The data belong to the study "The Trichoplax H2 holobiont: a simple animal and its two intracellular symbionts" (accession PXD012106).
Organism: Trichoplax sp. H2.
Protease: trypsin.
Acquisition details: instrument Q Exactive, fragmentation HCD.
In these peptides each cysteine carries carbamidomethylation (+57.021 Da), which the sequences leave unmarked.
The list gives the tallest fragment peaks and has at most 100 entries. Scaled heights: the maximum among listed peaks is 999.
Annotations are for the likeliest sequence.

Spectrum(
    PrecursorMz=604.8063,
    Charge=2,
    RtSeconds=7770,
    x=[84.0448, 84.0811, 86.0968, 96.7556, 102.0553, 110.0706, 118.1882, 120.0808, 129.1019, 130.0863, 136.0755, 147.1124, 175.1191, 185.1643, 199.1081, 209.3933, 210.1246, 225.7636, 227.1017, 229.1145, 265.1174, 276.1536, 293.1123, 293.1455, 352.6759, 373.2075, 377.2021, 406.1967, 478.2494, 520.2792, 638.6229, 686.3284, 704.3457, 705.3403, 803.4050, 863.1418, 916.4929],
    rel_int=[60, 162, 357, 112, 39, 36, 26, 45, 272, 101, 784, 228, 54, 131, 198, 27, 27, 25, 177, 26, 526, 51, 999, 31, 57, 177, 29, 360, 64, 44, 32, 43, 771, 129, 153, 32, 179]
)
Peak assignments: 84.0448 = imm(E-H2O) | 84.0811 = imm(K-NH3) | 86.0968 = imm(L/I) | 102.0553 = imm(E) | 129.1019 = y1-H2O | 130.0863 = y1-NH3 | 136.0755 = imm(Y) | 147.1124 = y1 | 199.1081 = internal-PE-CO | 227.1017 = internal-PE | 265.1174 = a2 | 276.1536 = y2 | 293.1123 = b2 | 352.6759 = y6²⁺ | 377.2021 = y3 | 406.1967 = b3 | 478.2494 = y4 | 686.3284 = y6-H2O | 704.3457 = y6 | 803.4050 = y7 | 916.4929 = y8
Best match: YELVPETTEK (prob. 99%)
Monoisotopic mass: 1207.5972 Da
Share of listed intensity explained: 85%
Bonds covered: 7 of 9
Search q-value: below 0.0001
Protein match: Counting factor associated protein D (TRIADDRAFT_36902, B3RJ92)
Protein positions: 83-92
Residues whose order the peaks leave open: Y1-E2, P5-E6